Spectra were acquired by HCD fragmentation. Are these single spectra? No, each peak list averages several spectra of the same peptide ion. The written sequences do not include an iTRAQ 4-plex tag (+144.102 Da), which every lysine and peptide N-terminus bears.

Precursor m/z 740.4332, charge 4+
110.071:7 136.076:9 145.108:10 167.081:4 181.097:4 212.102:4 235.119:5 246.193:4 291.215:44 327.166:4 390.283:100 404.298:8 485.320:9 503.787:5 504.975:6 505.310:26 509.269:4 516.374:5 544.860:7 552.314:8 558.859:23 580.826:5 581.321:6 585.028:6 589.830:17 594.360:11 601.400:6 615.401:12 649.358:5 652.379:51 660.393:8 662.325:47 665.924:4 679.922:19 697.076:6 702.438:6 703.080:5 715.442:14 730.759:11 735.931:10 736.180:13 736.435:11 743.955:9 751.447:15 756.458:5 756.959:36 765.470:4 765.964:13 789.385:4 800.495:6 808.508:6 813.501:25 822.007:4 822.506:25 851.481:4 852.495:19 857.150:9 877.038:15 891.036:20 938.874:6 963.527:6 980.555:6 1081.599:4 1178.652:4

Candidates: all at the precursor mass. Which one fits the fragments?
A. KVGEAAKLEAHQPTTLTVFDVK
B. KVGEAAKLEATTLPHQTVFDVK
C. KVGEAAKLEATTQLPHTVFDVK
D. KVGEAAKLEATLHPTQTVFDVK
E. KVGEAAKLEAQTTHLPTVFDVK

Chosen: D (KVGEAAKLEATLHPTQTVFDVK). Matched b and y ions: 14 for A, 17 for B, 15 for C, 23 for D and 14 for E.

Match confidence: confident, 99%
Peak annotations:
390.283 → y(2)+
652.379 → y(4)+
291.215 → y(1)+
756.959 → b(11)-H2O++
505.310 → y(3)+
813.501 → b(12)-H2O++
822.506 → b(12)++
558.859 → b(7)++
891.036 → b(13)++
679.922 → b(9)++
852.495 → y(6)+
589.830 → y(9)++
751.447 → y(5)+
715.442 → b(10)++
765.964 → b(11)++
736.180 → parent-NH3++++
615.401 → b(8)++
594.360 → b(13)+++
736.435 → parent-NH3++++ isotope
735.931 → parent-H2O++++
145.108 → cleaved tag
857.150 → b(20)+++
660.393 → b(15)+++
110.071 → immonium H
581.321 → y(9)-NH3++
980.555 → y(7)+
702.438 → b(4)+
963.527 → y(7)-NH3+
580.826 → y(9)-H2O++
235.119 → int HP
516.374 → b(2)+
703.080 → b(16)+++
649.358 → y(10)-H2O++
1178.652 → y(9)+
327.166 → int PTQ
1081.599 → y(8)+